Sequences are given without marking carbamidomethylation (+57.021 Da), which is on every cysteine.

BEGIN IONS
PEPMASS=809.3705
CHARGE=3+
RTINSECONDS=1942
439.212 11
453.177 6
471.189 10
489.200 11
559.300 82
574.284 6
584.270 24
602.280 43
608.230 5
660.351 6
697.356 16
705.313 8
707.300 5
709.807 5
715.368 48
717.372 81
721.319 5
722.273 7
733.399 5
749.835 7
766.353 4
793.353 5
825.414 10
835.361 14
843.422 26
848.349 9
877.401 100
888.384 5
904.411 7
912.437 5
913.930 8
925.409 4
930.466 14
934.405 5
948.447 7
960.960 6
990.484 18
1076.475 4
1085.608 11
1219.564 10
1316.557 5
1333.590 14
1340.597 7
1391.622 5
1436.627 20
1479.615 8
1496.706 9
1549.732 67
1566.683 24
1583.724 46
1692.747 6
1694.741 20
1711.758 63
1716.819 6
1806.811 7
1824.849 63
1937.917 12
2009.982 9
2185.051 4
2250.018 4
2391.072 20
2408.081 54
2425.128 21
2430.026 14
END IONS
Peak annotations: y4 (559.300), y5 (660.351), y6 (717.372), y7 (877.401), y7++ (439.212), y8 (990.484), y10 (1219.564), y11 (1333.590), y13 (1583.724), y14 (1711.758), y15 (1824.849), y16 (1937.917), b6 (489.200), b7 (602.280), b8 (715.368), b9 (843.422), b10 (930.466), b14 (1436.627), b15 (1549.732), y11-NH3 (1316.557), y12-NH3 (1479.615), y13-NH3 (1566.683), y14-NH3 (1694.741), y15-H2O (1806.811), y15-NH3++ (904.411), y16-NH3++ (960.960), y20-H2O (2250.018), b6-H2O (471.189), b7-H2O (584.270), b8-H2O (697.356), b9-H2O (825.414), b10-H2O (912.437), b11-NH3 (1076.475), b16-NH3 (1692.747), a7 (574.284)
Proposed peptide: SADGSAIIQSYNDNLCGTPWTR 0.99
Calculated monoisotopic mass: 2425.0968 Da
Explained intensity: 77%
Observed mass: 2425.090 Da
Stretches of unproven order: S1-A6, D13-N14, P19-R22

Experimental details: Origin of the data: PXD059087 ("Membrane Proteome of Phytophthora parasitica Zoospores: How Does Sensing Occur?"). Sample origin: Phytophthora nicotianae. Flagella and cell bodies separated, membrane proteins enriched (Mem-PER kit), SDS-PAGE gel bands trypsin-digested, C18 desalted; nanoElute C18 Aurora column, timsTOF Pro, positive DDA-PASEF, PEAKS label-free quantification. Protease for the digest: trypsin. For these measurements the instrument was timsTOF Pro.